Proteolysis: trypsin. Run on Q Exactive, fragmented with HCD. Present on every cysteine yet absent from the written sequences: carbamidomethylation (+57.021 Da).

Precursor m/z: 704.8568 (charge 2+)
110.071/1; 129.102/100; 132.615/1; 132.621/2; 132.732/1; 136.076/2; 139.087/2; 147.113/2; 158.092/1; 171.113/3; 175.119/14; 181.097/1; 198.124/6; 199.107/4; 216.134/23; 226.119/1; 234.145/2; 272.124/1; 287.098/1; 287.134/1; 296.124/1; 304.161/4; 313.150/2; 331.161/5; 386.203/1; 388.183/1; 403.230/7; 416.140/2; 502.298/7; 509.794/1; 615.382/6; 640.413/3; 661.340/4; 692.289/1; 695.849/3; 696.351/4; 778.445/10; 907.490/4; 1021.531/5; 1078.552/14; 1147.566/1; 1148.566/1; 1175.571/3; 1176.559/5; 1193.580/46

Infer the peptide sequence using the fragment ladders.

The precursor has m/z 704.8568 and charge 2+, which gives a neutral mass of 1407.699 Da.

y-ion series, C-terminus onward, starting at 19.018 (water plus a proton):
y1 175.119: +156.101 = R
y2 304.161: +129.042 = E
y3 403.230: +99.069 = V
y4 502.298: +99.068 = V
y5 615.382: +113.084 = L/I
y6 778.445: +163.063 = Y
y7 907.490: +129.045 = E
y8 1021.531: +114.041 = N
y9 1078.552: +57.021 = G
y10 1193.580: +115.028 = a mass that would fit D
From the last y ion to the whole peptide (MH+): 215.13 = a gap (could be K + S, in either order)

b ladder, read from the N-terminal end, beginning with a proton (1.007):
b2 216.134: +215.127 = a gap (could be K + S, in either order)
b3 331.161: +115.027 = a mass that would fit D
b4 388.183: +57.022 = G

What the steps support is [215.127 Da][115.027 Da]GNEYLVVER; they leave the rest open. L is written for L/I.

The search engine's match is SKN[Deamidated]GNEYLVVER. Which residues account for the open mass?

- SK: calculated 215.127, observed 215.127
- N[Deamidated]: calculated 115.027, observed 115.027
Calculated mass 1407.699 Da; observed 1407.699 Da.

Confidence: confident
Peak assignments:
175.119 y1
304.161 y2
403.230 y3
502.298 y4
615.382 y5
778.445 y6
907.490 y7
1021.531 y8
1078.552 y9
1193.580 y10
661.340 y11 2+
216.134 b2
331.161 b3
388.183 b4
158.092 y1-NH3
287.134 y2-NH3
386.203 y3-NH3
1175.571 y10-H2O
1176.559 y10-NH3
198.124 b2-H2O
199.107 b2-NH3
313.150 b3-H2O
695.849 precursor-H2O 2+
287.098 internal-N[Deamidated]GN
416.140 internal-N[Deamidated]GNE
136.076 immonium Y
696.351 precursor-H2O 2+ isotope